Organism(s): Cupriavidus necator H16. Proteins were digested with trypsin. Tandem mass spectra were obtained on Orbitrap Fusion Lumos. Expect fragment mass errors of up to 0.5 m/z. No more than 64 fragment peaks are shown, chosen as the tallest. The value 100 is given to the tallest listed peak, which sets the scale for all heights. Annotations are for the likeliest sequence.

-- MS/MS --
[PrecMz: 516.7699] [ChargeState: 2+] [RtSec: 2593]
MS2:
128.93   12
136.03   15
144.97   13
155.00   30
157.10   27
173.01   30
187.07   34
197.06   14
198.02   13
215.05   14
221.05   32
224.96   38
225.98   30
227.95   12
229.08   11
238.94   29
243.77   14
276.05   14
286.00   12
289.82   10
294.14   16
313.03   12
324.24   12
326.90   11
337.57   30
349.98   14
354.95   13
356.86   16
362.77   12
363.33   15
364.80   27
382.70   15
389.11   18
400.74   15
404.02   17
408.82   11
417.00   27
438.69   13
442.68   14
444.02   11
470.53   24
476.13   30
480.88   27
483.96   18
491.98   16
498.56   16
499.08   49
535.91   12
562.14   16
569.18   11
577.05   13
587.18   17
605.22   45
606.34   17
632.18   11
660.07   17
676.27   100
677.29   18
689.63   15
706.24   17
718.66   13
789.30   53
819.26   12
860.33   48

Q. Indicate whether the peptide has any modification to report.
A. Nope.

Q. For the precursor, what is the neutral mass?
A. The m/z less the proton mass (1.00728), all multiplied by 2, is 1031.525 Da.

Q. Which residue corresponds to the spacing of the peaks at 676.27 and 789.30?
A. Taking the difference yields 113.03, in agreement with leucine or isoleucine (L/I), residue mass 113.08.

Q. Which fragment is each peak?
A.
* 144.97 = a2
* 155.00 = b2-H2O
* 173.01 = b2
* 389.11 = y3
* 476.13 = y4
* 587.18 = y5-H2O
* 605.22 = y5
* 606.34 = y5 13C
* 676.27 = y6
* 677.29 = y6 13C
* 789.30 = y7
* 860.33 = y8

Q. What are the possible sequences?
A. ATALAESVDR - 0.99

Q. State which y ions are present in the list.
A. y3, y4, y5, y6, y7 and y8.